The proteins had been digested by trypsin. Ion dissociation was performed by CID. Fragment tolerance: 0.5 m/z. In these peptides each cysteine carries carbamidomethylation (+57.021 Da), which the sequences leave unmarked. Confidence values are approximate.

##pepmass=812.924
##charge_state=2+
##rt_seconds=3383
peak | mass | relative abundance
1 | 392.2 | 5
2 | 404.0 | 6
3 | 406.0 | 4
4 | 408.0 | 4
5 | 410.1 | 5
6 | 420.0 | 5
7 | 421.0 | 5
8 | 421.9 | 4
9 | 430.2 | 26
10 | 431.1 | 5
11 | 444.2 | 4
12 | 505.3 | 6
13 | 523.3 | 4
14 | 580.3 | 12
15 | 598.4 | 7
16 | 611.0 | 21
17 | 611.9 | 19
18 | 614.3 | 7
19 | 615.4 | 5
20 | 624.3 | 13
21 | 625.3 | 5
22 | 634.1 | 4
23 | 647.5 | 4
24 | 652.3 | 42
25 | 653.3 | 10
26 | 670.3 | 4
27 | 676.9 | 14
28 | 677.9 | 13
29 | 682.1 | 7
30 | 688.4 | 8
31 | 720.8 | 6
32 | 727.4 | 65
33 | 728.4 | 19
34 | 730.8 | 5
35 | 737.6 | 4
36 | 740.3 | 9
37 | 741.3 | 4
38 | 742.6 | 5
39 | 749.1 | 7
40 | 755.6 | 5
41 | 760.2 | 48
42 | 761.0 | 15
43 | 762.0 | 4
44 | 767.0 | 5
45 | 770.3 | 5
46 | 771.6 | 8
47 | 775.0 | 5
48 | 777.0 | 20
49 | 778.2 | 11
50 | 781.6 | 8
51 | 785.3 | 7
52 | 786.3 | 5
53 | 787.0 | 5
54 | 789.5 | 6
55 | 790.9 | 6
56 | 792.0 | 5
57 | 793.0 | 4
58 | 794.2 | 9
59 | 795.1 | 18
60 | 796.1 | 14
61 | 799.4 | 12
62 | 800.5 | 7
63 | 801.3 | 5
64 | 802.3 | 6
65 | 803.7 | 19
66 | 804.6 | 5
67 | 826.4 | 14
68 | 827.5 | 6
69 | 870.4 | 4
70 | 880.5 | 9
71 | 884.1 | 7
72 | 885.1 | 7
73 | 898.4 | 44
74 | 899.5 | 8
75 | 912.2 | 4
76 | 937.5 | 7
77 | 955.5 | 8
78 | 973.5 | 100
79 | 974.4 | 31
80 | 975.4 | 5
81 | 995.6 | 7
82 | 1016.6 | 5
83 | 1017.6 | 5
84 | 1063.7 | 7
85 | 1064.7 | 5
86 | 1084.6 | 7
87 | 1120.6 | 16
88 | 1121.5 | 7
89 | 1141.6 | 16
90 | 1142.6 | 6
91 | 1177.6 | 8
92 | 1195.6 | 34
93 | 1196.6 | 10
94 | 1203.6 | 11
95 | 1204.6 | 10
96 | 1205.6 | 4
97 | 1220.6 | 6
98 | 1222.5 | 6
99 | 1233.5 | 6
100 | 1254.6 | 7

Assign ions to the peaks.
430.2,y4
727.4,y7 +PSL
826.4,y8 +V
955.5,y9 +E
1084.6,y10 +E
1141.6,y11 +G
1254.6,y12 +L
670.3,b7
799.4,b8 +E
898.4,b9 +V
995.6,b10 +P
1195.6,b12 +SL
937.5,y9-H2O
523.3,b6-H2O
652.3,b7-H2O
880.5,b9-H2O
1177.6,b12-H2O
870.4,a9
803.7,parent-H2O^2
431.1,y4 iso1
653.3,b7-H2O iso1
728.4,y7 iso1
800.5,b8 iso1
827.5,y8 iso1
899.5,b9 iso1
1142.6,y11 iso1
1196.6,b12 iso1

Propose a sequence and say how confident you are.
LAGELGEEVPSLPEGK - almost certain